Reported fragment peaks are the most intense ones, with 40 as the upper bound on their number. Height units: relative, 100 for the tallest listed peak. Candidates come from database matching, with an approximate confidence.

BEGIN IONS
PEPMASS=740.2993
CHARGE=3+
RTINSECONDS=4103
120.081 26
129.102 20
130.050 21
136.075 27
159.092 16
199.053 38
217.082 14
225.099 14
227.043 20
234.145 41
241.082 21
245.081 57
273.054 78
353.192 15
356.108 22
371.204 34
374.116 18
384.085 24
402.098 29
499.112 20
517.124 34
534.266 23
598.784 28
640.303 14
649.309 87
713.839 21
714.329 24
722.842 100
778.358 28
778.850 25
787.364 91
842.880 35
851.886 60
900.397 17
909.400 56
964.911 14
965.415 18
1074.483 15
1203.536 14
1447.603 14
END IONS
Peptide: C[Pyro-carbamidomethyl]EEDEEFTC[Carbamidomethyl]RAFQYHSK
ID confidence: medium
Precursor neutral mass: 2217.876 Da
Assigned peaks: 234.145 y2 +SK, 371.204 y3 +H, 534.266 y4 +Y, 598.784 y9++, 649.309 y10++ +T, 722.842 y11++ +F, 787.364 y12++ +E, 851.886 y13++ +E, 909.400 y14++ +D, 273.054 b2 +C[Pyro-carbamidomethyl]E, 402.098 b3 +E, 517.124 b4 +D, 129.102 y1-H2O, 353.192 y3-H2O, 640.303 y10-H2O++, 713.839 y11-H2O++, 714.329 y11-NH3++, 778.358 y12-H2O++, 778.850 y12-NH3++, 842.880 y13-H2O++, 900.397 y14-H2O++, 964.911 y15-H2O++, 965.415 y15-NH3++, 384.085 b3-H2O, 499.112 b4-H2O, 225.099 int. HS, 120.081 immonium F, 136.075 immonium Y

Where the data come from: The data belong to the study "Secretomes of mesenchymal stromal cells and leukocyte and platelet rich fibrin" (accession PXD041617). Taxonomy: Homo sapiens. Sample details: material: L-PRF conditioned medium; extract: conditioned medium, 3 kDa ultrafiltration. Protein digestion was performed with trypsin. The measurements used LTQ Orbitrap Elite as the mass spectrometer and HCD for fragmentation.